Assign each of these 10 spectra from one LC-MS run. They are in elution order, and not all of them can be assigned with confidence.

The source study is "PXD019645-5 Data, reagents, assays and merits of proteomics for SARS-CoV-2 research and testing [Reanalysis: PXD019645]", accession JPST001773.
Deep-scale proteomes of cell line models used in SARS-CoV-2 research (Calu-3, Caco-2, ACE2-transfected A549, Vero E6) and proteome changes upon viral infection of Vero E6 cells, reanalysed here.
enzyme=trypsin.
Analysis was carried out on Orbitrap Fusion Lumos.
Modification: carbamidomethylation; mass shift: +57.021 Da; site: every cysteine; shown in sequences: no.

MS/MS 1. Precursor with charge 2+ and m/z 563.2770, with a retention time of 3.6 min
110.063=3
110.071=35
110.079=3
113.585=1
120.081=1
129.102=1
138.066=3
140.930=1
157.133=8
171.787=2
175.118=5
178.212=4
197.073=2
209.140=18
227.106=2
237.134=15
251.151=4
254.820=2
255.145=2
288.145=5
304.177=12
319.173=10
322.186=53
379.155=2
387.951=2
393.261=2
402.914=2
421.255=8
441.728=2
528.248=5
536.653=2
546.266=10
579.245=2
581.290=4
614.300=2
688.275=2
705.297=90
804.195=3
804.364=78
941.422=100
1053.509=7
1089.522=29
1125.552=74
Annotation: [(110.071, "immonium H"), (157.133, "a2"), (175.118, "y1"), (209.140, "internal HV-CO"), (237.134, "internal HV"), (251.151, "internal LH"), (304.177, "b3-H2O"), (319.173, "y3"), (322.186, "b3"), (393.261, "a4"), (421.255, "b4"), (581.290, "b5"), (688.275, "y6-NH3"), (705.297, "y6"), (804.364, "y7"), (941.422, "y8")]
Leading candidate: ALHVCPESGR
Reliability: 99%
Error: -0.2 ppm

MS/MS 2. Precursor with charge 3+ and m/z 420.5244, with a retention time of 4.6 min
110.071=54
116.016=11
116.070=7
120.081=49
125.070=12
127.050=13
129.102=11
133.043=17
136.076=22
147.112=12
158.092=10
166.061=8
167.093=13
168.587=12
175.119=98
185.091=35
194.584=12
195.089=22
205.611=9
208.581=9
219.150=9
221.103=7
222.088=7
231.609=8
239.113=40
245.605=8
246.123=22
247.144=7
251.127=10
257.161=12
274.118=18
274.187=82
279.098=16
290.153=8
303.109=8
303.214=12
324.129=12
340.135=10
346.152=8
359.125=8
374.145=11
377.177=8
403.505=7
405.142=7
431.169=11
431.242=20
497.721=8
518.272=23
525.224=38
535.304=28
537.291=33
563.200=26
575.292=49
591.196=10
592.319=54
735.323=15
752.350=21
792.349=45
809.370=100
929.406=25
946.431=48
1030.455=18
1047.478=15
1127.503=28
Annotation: [(110.071, "immonium H"), (120.081, "immonium F"), (133.043, "immonium C(cam)"), (158.092, "y1-NH3"), (167.093, "internal HG-CO"), (175.119, "y1"), (185.091, "a2"), (195.089, "internal HG"), (219.150, "internal FV-CO"), (221.103, "internal TH-H2O"), (239.113, "internal TH"), (245.605, "b5-H2O^2"), (247.144, "internal FV"), (257.161, "y2-NH3"), (274.187, "y2"), (518.272, "y4-NH3"), (535.304, "y4"), (575.292, "y5-NH3"), (592.319, "y5"), (735.323, "y6-NH3"), (752.350, "y6"), (792.349, "y7-NH3"), (809.370, "y7"), (929.406, "y8-NH3"), (946.431, "y8"), (1030.455, "y9-NH3"), (1047.478, "y9"), (1127.503, "y10-NH3")]
Leading candidate: DPTHGCGNFVR
Reliability: 99%
Error: +0.1 ppm

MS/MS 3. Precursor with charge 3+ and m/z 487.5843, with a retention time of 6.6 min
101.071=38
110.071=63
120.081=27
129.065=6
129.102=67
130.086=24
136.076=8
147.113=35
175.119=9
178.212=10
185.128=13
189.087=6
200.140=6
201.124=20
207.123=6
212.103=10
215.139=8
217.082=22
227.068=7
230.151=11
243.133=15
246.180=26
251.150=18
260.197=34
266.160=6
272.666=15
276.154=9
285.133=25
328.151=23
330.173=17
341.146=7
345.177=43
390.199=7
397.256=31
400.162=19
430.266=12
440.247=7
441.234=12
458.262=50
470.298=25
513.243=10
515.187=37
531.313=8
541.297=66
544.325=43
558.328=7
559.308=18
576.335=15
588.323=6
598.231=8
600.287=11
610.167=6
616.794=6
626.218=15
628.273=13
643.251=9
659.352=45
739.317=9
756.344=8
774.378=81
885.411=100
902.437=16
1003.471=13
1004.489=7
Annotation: [(101.071, "immonium Q"), (110.071, "immonium H"), (120.081, "immonium F"), (129.102, "y1-H2O"), (130.086, "y1-NH3"), (147.113, "y1"), (260.197, "y2"), (272.666, "y4^2"), (397.256, "y3"), (400.162, "internal DFH"), (513.243, "internal DFHL"), (544.325, "y4"), (659.352, "y5")]
Leading candidate: KSDLTQEDFHLK
Reliability: 90%
Error: +0.2 ppm

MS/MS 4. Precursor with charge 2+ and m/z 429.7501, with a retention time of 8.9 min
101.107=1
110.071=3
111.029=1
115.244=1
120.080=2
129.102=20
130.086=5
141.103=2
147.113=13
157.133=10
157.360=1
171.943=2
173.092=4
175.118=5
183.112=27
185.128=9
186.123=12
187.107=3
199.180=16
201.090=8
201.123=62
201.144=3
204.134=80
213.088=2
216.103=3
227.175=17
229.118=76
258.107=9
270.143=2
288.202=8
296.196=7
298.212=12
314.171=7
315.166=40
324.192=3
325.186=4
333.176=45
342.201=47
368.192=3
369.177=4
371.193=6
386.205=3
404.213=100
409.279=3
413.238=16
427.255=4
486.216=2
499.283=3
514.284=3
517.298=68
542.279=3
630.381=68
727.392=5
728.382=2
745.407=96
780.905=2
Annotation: [(101.107, "immonium K"), (129.102, "y1-H2O"), (130.086, "y1-NH3"), (147.113, "y1"), (157.133, "internal LA-CO"), (185.128, "internal LA"), (186.123, "y2-H2O"), (187.107, "y2-NH3"), (199.180, "internal LL-CO"), (201.123, "a2"), (204.134, "y2"), (227.175, "internal LL"), (229.118, "b2"), (258.107, "internal AEG"), (298.212, "internal LLA"), (314.171, "internal LAE"), (315.166, "y3-H2O"), (324.192, "b3-H2O"), (333.176, "y3"), (342.201, "b3"), (371.193, "internal LAEG"), (386.205, "y4-H2O"), (404.213, "y4"), (413.238, "internal DLLA"), (427.255, "internal LLAE"), (499.283, "y5-H2O"), (517.298, "y5"), (630.381, "y6"), (727.392, "y7-H2O"), (728.382, "y7-NH3"), (745.407, "y7")]
Leading candidate: IDLLAEGK
Reliability: 99%
Error: -0.2 ppm

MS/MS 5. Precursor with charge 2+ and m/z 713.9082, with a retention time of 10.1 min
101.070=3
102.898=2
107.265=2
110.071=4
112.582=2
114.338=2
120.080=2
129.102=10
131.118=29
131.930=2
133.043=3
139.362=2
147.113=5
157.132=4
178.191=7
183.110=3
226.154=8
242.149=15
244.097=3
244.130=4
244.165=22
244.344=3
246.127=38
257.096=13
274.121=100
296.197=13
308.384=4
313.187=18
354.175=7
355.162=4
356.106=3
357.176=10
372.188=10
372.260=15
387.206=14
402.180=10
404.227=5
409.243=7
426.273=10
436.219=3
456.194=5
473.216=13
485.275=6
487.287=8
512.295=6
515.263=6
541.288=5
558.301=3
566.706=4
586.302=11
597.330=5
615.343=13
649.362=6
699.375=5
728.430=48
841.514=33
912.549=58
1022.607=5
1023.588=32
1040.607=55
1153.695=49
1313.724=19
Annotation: [(101.070, "immonium Q"), (129.102, "y1-H2O"), (133.043, "immonium C(cam)"), (147.113, "y1"), (226.154, "y2-H2O"), (242.149, "internal IQ"), (244.130, "internal DK"), (244.165, "y2"), (246.127, "a2"), (274.121, "b2"), (313.187, "internal IQA"), (357.176, "internal LQD"), (372.188, "internal QDK"), (372.260, "y3"), (387.206, "b3"), (402.180, "internal CIQ"), (426.273, "internal IQAI"), (473.216, "internal CIQA"), (485.275, "internal LQDK"), (487.287, "y4"), (512.295, "y9-NH3^2"), (515.263, "b4"), (586.302, "b5"), (597.330, "y5-H2O"), (615.343, "y5"), (728.430, "y6"), (841.514, "y7"), (912.549, "y8"), (1022.607, "y9-H2O"), (1023.588, "y9-NH3"), (1040.607, "y9"), (1153.695, "y10"), (1313.724, "y11")]
Leading candidate: ICIQAILQDKPK
Reliability: 99%
Error: +0.3 ppm

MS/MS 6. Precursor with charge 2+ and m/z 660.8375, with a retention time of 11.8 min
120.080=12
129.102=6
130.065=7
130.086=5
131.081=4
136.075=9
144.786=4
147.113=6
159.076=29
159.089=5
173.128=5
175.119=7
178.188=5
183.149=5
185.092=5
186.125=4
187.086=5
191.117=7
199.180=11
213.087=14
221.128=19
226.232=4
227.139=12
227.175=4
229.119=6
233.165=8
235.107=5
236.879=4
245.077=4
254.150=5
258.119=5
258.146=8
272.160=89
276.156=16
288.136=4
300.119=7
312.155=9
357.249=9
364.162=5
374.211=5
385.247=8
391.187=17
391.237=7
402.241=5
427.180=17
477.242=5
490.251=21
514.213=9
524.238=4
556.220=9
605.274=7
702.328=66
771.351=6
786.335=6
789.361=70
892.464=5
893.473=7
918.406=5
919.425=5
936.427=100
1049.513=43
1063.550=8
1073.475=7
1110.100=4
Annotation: [(120.080, "immonium F"), (129.102, "y1-H2O"), (130.086, "y1-NH3"), (131.081, "a2"), (147.113, "y1"), (159.076, "b2"), (185.092, "internal SP"), (199.180, "internal LL-CO"), (213.087, "internal PD"), (227.175, "internal LL"), (235.107, "internal FS"), (245.077, "internal DE"), (254.150, "b3-H2O"), (258.146, "y2-H2O"), (272.160, "b3"), (276.156, "y2"), (300.119, "internal SPD"), (312.155, "internal PDV"), (357.249, "a4"), (385.247, "b4"), (391.187, "y3"), (427.180, "internal PDVD"), (490.251, "y4"), (556.220, "internal PDVDE"), (605.274, "y5"), (702.328, "y6"), (771.351, "y7-H2O"), (789.361, "y7"), (936.427, "y8"), (1049.513, "y9")]
Leading candidate: TGLLFSPDVDEK
Reliability: 99%
Error: -0.3 ppm

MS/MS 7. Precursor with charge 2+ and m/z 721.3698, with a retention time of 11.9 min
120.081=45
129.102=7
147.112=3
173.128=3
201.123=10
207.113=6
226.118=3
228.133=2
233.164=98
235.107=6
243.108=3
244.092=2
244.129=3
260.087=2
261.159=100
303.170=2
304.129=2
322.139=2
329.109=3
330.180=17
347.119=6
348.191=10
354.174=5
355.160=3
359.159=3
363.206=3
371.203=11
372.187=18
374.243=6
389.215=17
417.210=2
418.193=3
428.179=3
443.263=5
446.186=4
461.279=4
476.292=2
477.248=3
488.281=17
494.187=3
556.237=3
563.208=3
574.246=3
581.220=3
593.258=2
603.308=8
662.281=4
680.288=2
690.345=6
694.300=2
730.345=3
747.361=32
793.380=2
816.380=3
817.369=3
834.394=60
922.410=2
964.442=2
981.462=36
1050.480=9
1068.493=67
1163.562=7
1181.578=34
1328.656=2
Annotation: [(120.081, "immonium F"), (129.102, "y1-H2O"), (147.112, "y1"), (173.128, "internal LS-CO"), (201.123, "internal LS"), (207.113, "internal SF-CO"), (228.133, "internal VQ"), (233.164, "a2"), (235.107, "internal SF"), (243.108, "internal QN"), (244.129, "y2-NH3"), (260.087, "internal GSD"), (261.159, "b2"), (304.129, "internal SFS-H2O"), (322.139, "internal SFS"), (330.180, "internal FLS-H2O"), (347.119, "internal SGSD"), (348.191, "internal FLS"), (371.203, "y3-H2O"), (372.187, "y3-NH3"), (374.243, "b3"), (389.215, "y3"), (443.263, "b4-H2O"), (461.279, "b4"), (488.281, "y4"), (603.308, "y5"), (690.345, "y6"), (747.361, "y7"), (816.380, "y8-H2O"), (817.369, "y8-NH3"), (834.394, "y8"), (964.442, "y9-NH3"), (981.462, "y9"), (1050.480, "y10-H2O"), (1068.493, "y10"), (1163.562, "b11-H2O"), (1181.578, "b11"), (1328.656, "y12")]
Leading candidate: LFLSFSGSDVQNK
Reliability: 99%
Error: +0.1 ppm

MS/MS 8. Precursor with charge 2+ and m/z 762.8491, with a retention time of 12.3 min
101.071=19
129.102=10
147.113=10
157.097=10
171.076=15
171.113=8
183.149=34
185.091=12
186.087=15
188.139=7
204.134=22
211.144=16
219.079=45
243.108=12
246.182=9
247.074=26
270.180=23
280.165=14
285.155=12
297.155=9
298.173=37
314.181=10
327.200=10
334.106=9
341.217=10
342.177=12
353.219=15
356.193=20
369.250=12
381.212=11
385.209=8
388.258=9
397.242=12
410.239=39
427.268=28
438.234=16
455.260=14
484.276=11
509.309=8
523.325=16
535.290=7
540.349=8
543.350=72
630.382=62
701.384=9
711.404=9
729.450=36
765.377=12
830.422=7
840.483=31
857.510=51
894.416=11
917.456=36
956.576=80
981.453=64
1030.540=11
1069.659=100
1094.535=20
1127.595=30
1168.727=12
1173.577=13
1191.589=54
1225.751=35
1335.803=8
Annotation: [(129.102, "y1-H2O"), (147.113, "y1"), (204.134, "y2"), (219.079, "a2"), (247.074, "b2"), (334.106, "b3"), (385.209, "internal SPLS"), (388.258, "y4"), (535.290, "y5"), (701.384, "y7-CH4SO"), (765.377, "y7"), (830.422, "y8-CH4SO"), (894.416, "y8"), (917.456, "y9-CH4SO"), (981.453, "y9"), (1030.540, "y10-CH4SO"), (1094.535, "y10"), (1127.595, "y11-CH4SO"), (1173.577, "y11-H2O"), (1191.589, "y11")]
Leading candidate: DMSPLSETEM(+15.99)ALGK
Reliability: 99%
Error: -0.7 ppm
Apparently also in the isolation window: LGQGVLVQVSPSLVK (2+, m/z 762.46): b2 171.113, y2 246.182, b4 356.193, b5 455.260, y5 543.350, y6 630.382, y7 729.450, y8 857.510, y9 956.576, y10 1069.659, y11 1168.727, y12 1225.751

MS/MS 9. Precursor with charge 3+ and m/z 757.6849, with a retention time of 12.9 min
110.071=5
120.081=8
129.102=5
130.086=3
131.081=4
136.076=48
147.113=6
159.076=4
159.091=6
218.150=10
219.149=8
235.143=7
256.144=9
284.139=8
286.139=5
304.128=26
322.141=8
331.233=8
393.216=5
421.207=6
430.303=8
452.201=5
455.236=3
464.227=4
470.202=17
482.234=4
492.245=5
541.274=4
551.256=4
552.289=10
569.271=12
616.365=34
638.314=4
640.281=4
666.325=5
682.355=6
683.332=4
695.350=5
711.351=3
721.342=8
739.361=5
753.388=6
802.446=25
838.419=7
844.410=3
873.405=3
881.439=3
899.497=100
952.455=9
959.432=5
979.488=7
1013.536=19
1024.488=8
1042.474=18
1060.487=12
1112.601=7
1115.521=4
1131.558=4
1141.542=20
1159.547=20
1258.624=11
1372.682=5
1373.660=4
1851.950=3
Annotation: [(110.071, "immonium H"), (120.081, "immonium F"), (129.102, "y1-H2O"), (130.086, "y1-NH3"), (136.076, "immonium Y"), (147.113, "y1"), (219.149, "a2"), (455.236, "y4"), (552.289, "y5"), (666.325, "y6")]
Leading candidate: VFSDVM(+15.99)EDLYNYINPHNGK
Reliability: 60%

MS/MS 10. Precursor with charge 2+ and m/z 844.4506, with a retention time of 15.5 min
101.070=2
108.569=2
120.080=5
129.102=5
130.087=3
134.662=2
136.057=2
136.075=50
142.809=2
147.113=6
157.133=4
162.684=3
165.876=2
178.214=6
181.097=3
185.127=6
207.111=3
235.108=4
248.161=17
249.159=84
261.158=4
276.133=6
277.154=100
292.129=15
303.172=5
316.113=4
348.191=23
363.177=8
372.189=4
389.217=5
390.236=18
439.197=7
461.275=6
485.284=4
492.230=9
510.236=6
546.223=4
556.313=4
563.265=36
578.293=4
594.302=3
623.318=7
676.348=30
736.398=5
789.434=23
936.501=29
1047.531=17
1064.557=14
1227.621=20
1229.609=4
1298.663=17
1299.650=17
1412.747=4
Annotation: [(101.070, "immonium Q"), (120.080, "immonium F"), (129.102, "y1-H2O"), (130.087, "y1-NH3"), (136.075, "immonium Y"), (147.113, "y1"), (157.133, "internal IA-CO"), (185.127, "internal IA"), (207.111, "internal AY-CO"), (235.108, "internal AY"), (248.161, "y2"), (249.159, "a2"), (261.158, "internal FL"), (276.133, "internal QF"), (277.154, "b2"), (292.129, "internal YQ"), (316.113, "internal AED"), (348.191, "internal YIA"), (389.217, "internal QFL"), (390.236, "b3"), (439.197, "internal YQF"), (461.275, "b4"), (492.230, "y4"), (510.236, "internal AYQF"), (563.265, "y5"), (676.348, "y6"), (789.434, "y7"), (936.501, "y8"), (1047.531, "y9-NH3"), (1064.557, "y9"), (1227.621, "y10"), (1298.663, "y11")]
Leading candidate: LYIAYQFLLAEDTK
Reliability: 99%
Error: -0.1 ppm